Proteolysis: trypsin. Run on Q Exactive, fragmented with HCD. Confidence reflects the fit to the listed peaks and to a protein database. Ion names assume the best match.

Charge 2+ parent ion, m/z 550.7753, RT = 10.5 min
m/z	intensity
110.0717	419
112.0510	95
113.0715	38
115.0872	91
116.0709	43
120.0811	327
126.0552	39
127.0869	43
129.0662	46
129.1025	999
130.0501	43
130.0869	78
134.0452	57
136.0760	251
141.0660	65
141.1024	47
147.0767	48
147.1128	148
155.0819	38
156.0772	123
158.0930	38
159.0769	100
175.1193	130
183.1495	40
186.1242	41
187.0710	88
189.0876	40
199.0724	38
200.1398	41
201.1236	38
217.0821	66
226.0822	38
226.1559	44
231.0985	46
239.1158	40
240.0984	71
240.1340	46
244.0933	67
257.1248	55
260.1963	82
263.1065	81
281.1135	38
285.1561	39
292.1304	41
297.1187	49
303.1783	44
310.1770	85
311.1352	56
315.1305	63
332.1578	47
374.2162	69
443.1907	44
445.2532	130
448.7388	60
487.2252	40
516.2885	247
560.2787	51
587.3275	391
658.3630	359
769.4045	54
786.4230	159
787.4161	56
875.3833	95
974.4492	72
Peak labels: 158.0930 is y1-NH3 | 159.0769 is a2 | 175.1193 is y1 | 187.0710 is b2 | 285.1561 is internal AAAA | 297.1187 is b3-H2O | 303.1783 is y3 | 315.1305 is b3 | 374.2162 is y4 | 443.1907 is b4 | 445.2532 is y5 | 516.2885 is y6 | 587.3275 is y7 | 658.3630 is y8 | 786.4230 is y9
Matches:
1) ADQQAAAAAAGR | near certain, 99%
Calculated monoisotopic mass: 1099.5370 Da
Precursor error: -0.9 ppm
Share of listed intensity explained: 30%
Order not fixed by the main ion series: A1-D2, A10-G11